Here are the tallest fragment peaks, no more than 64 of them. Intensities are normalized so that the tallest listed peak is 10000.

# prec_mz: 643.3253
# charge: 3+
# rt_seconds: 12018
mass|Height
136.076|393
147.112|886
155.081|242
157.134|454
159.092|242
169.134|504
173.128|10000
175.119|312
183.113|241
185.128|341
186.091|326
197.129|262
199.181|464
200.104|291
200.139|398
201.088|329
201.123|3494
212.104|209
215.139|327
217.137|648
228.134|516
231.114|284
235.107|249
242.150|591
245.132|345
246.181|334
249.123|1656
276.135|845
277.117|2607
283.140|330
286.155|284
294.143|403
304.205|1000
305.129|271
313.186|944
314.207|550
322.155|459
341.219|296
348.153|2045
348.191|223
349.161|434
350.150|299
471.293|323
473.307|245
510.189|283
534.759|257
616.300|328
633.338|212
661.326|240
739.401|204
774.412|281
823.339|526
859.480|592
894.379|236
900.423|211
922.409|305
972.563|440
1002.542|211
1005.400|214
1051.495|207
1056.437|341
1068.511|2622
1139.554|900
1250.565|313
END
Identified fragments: 147.112 (y1 +K), 246.181 (y2 +V), 473.307 (y4 +NL), 739.401 (y6 +HE), 900.423 (y7 +C(cm)), 1068.511 (y9 +PA), 534.759 (y9^2), 1139.554 (y10 +A), 201.123 (b2 +TV), 348.191 (b3 +F), 1051.495 (y9-NH3), 183.113 (b2-H2O), 173.128 (a2), 157.134 (int AL-CO), 185.128 (int AL), 200.104 (int QA), 200.139 (int NL-CO), 201.088 (int EA), 228.134 (int NL), 242.150 (int LQ), 249.123 (int FE-CO), 277.117 (int FE), 313.186 (int ALQ), 348.153 (int FEA)
Suggested sequence: TVFEALQAPAC(cm)HENLVK
Confidence in the match: very strong, 99%
Monoisotopic mass: 1926.9509 Da
Mass error: +1.6 ppm
Cleavages seen: 9 of 16
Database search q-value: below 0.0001
Measured neutral mass: 1926.954 Da
Residues whose order the peaks leave open: T1-V2, E4-Q7, P9-A10, H12-E13, N14-L15

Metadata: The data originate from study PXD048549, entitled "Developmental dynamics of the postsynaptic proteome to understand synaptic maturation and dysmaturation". Organisms in this study: Callithrix jacchus and Mus musculus. Recorded for this sample: health: normal; time: adult; extract: postsynaptic density fraction. Protein digestion was performed with trypsin. Instrument: Q Exactive HF-X, HCD.